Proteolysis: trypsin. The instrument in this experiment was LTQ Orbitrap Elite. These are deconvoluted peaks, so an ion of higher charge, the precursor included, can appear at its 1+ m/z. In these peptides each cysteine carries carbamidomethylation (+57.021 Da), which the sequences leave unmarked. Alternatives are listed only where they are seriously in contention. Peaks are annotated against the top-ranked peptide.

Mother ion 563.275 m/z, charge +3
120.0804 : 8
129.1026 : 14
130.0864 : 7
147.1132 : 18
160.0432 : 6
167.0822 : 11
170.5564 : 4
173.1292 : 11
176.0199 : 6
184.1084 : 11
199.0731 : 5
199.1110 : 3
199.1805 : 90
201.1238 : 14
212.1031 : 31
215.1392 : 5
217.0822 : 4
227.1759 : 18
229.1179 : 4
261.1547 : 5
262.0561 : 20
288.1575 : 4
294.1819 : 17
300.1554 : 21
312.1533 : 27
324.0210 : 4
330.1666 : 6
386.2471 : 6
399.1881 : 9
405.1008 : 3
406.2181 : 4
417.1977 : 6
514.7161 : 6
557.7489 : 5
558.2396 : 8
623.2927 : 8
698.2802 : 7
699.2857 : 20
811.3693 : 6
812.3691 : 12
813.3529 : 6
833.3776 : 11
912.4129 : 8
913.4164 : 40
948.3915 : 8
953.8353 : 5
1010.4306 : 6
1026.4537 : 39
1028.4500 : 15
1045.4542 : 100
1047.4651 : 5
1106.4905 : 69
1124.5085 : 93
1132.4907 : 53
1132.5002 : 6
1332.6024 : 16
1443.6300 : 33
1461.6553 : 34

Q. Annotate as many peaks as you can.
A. y8 1045.4542, a2 199.1805, y9 1132.4907, y12 1461.6553, y12-H2O 1443.6300, b2 227.1759, y1 147.1132, y11 1332.6024, int(SL) 201.1238, y1-H2O 129.1026, int(SL-CO) 173.1292, y6 833.3776, y9-NH3 2+ 558.2396, y7 948.3915, y10 2+ 623.2927, immonium F 120.0804, y1-NH3 130.0864, int(IES) 330.1666, y8-NH3 2+ 514.7161, y6 2+ 417.1977, int(ES-H2O) 199.0731, y2 261.1547, y9-H2O 2+ 557.7489, int(SLS) 288.1575, int(ES) 217.0822

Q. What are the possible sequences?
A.
* LIESLSPDFCHQNK 0.99

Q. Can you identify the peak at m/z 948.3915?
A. The ion at m/z 948.3915 is y7, corresponding to the last 7 residues (DFCHQNK), charge 1+.

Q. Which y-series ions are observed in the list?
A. y1, y2, y6, y7, y8, y9, y10, y11 and y12.

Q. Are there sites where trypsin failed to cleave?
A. Missed cleavages: none.